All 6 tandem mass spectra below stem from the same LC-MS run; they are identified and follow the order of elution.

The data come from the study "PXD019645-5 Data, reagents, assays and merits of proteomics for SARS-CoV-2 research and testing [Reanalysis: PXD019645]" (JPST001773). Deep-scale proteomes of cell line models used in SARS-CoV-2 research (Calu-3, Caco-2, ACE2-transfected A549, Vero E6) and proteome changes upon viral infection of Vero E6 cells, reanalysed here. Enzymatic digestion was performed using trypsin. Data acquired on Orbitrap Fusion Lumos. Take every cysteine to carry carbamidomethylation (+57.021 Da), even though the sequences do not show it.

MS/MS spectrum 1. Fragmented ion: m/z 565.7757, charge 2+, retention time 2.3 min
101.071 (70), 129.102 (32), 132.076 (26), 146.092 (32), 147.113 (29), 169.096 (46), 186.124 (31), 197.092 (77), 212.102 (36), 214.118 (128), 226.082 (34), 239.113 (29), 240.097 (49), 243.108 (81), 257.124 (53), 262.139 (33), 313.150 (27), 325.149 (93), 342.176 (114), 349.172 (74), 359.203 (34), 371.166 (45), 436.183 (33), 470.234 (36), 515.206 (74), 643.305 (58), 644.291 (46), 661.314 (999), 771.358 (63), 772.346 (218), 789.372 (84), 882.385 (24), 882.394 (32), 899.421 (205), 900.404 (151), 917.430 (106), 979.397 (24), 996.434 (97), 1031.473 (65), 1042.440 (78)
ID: VNQQPNTSDK - confident, 99%
Peak identities: 147.11 (y1), 262.14 (y2), 349.17 (y3), 661.31 (y6), 789.37 (y7), 917.43 (y8), 1031.47 (y9), 214.12 (b2), 342.18 (b3), 470.23 (b4), 129.10 (y1-H2O), 643.31 (y6-H2O), 644.29 (y6-NH3), 771.36 (y7-H2O), 772.35 (y7-NH3), 899.42 (y8-H2O), 900.40 (y8-NH3), 197.09 (b2-NH3), 325.15 (b3-NH3), 186.12 (a2), 212.10 (int(PN)), 243.11 (int(NQ)), 257.12 (int(QQ)), 313.15 (int(PNT)), 371.17 (int(NQQ)), 515.21 (int(PNTSD)), 101.07 (imm. Q)

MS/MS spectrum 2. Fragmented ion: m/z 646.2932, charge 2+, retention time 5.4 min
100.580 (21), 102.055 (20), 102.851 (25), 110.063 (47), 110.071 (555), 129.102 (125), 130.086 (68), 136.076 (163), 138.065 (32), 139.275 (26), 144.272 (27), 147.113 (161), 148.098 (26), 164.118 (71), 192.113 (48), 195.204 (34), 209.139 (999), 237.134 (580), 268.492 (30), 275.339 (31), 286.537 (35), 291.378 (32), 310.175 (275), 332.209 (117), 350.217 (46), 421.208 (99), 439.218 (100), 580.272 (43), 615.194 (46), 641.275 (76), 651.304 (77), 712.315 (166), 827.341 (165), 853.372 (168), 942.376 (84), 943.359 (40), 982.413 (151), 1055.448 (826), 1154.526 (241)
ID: HVLDDASDEYK - confident, 99%
Peak identities: 147.11 (y1), 310.18 (y2), 439.22 (y3), 641.28 (y5), 712.32 (y6), 827.34 (y7), 942.38 (y8), 1055.45 (y9), 1154.53 (y10), 237.13 (b2), 350.22 (b3), 580.27 (b5), 651.30 (b6), 853.37 (b8), 982.41 (b9), 129.10 (y1-H2O), 130.09 (y1-NH3), 421.21 (y3-H2O), 332.21 (b3-H2O), 209.14 (a2), 102.06 (imm. E), 110.07 (imm. H), 136.08 (imm. Y)

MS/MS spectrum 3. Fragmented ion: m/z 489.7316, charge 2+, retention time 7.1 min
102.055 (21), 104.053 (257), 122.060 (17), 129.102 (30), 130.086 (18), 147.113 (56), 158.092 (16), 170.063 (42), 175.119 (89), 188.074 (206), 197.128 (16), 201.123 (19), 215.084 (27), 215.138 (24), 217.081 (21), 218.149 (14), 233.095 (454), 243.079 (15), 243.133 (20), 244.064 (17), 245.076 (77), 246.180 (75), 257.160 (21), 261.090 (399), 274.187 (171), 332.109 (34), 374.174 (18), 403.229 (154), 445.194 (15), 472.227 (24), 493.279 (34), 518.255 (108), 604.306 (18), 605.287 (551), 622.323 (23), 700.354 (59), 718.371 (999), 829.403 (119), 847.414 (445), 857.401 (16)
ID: MELSDEVR - confident, 99%
Peak identities: 175.12 (y1), 274.19 (y2), 403.23 (y3), 518.26 (y4), 605.29 (y5), 718.37 (y6), 847.41 (y7), 261.09 (b2), 374.17 (b3), 158.09 (y1-NH3), 257.16 (y2-NH3), 700.35 (y6-H2O), 829.40 (y7-H2O), 243.08 (b2-H2O), 233.10 (a2), 201.12 (int(LS)), 215.14 (int(EL-CO)), 217.08 (int(DE-CO)), 243.13 (int(EL)), 245.08 (int(DE)), 332.11 (int(SDE)), 445.19 (int(ELSD)), 102.06 (imm. E), 104.05 (imm. M)

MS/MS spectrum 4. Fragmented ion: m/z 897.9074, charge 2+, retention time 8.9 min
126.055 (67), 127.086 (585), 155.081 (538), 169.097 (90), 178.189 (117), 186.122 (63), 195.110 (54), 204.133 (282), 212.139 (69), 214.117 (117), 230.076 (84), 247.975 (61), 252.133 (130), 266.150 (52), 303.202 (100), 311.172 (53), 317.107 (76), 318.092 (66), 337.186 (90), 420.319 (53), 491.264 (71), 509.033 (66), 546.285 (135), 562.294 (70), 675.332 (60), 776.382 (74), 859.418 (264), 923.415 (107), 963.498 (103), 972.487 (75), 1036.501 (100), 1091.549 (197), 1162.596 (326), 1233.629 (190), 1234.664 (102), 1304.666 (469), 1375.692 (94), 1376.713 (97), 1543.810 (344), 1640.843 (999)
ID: VNDSDDLIM(ox)TENEVGK - confident, 99%
Peak identities: 204.13 (y2), 303.20 (y3), 546.29 (y5), 675.33 (y6), 776.38 (y7), 923.42 (y8), 1036.50 (y9), 214.12 (b2), 859.42 (y8-CH4SO), 186.12 (a2)

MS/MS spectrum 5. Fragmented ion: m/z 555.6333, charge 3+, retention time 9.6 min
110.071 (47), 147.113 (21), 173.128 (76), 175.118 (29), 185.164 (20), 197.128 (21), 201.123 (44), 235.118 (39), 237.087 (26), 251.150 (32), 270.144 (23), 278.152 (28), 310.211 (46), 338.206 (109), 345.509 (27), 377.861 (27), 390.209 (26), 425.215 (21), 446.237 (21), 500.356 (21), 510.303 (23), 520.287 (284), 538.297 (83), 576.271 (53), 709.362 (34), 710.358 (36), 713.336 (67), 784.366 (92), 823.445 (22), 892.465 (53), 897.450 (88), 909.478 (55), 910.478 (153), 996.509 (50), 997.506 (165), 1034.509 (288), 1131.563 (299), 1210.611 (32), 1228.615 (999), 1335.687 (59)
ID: (pyro)-QLIVPPHLAHGESGAR - confident, 99%
Peak identities: 175.12 (y1), 390.21 (y4), 576.27 (y6), 713.34 (y7), 784.37 (y8), 897.45 (y9), 1034.51 (y10), 1131.56 (y11), 1228.62 (y12), 338.21 (b3), 1210.61 (y12-H2O), 197.13 (a2), 310.21 (a3), 235.12 (int(PH)), 251.15 (int(HL)), 110.07 (imm. H)

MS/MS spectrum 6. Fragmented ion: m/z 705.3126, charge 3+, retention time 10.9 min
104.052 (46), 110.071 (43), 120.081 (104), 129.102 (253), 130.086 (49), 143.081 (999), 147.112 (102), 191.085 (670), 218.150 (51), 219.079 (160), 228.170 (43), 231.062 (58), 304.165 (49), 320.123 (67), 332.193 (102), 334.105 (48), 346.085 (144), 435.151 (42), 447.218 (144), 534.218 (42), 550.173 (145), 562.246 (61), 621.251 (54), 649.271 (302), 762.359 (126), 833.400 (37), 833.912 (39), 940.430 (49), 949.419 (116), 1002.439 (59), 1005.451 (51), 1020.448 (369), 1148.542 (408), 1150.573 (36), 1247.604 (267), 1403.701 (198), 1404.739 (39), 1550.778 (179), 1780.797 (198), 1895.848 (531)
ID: SMDDDFGVVKEEISDDNAK - confident, 99%
Peak identities: 147.11 (y1), 218.15 (y2), 332.19 (y3), 447.22 (y4), 562.25 (y5), 649.27 (y6), 762.36 (y7), 1020.45 (y9), 1148.54 (y10), 1247.60 (y11), 1403.70 (y13), 1550.78 (y14), 833.40 (y15 2+), 1780.80 (y16), 1895.85 (y17), 219.08 (b2), 334.11 (b3), 129.10 (y1-H2O), 130.09 (y1-NH3), 1002.44 (y9-H2O), 191.09 (a2), 228.17 (int(VK)), 231.06 (int(DD)), 304.17 (int(FGV)), 320.12 (int(DFG)), 346.09 (int(DDD)), 435.15 (int(DDFG)), 104.05 (imm. M), 120.08 (imm. F)